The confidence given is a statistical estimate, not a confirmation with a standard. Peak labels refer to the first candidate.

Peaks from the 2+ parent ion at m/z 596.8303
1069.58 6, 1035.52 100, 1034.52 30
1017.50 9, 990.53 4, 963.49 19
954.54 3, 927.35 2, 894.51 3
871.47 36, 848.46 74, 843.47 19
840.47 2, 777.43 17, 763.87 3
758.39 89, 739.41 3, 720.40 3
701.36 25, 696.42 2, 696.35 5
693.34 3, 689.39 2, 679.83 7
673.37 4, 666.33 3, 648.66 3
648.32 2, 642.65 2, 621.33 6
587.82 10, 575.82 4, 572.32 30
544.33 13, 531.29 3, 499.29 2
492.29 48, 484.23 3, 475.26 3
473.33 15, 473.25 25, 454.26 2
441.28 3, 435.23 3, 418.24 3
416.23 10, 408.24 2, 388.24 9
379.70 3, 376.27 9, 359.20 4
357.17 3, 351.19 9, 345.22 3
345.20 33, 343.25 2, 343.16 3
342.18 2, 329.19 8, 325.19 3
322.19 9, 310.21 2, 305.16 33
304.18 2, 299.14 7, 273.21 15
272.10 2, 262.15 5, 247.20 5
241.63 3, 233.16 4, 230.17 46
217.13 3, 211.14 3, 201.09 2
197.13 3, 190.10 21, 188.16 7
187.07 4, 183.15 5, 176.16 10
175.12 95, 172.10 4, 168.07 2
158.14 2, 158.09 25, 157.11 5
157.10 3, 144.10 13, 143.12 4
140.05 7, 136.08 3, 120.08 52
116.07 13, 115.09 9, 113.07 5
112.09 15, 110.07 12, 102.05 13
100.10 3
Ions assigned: y1 175.12, y2 322.19, y4 492.29, y5 621.33, y6 720.40, y7 777.43, y8 848.46, b1 345.20, b2 416.23, b3 473.25, b4 572.32, b5 701.36, b6 758.39, b7 871.47, y1-H2O 157.11, y1-NH3 158.09, y2-H2O 304.18, y2-NH3 305.16, y3-NH3 418.24, y4-NH3 475.26, a2 388.24, a4 544.33, a5 673.37, a7 843.47, precursor-H2O++ 587.82, internal GV 157.10, internal EG 187.07, internal GVEG 343.16, internal AGVE 357.17, imm(E) 102.05, imm(R-NH3) 112.09, imm(F) 120.08, tag ion 230.17
Shortlist:
* [+229.1629]-DAGVEGIFR [99%]
Molecular formula: C50[13C]4H86N13[15N]O16 | Calculated monoisotopic mass: 1191.6451 Da | Mass error: +0.8 ppm | Matched intensity: 62% | Order not shown by the fragments: none

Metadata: The sample originates from Nematostella vectensis. Recorded for this sample: material: decellularized mesoglea (extracellular matrix). enzyme=trypsin. Acquisition instrument: Q Exactive.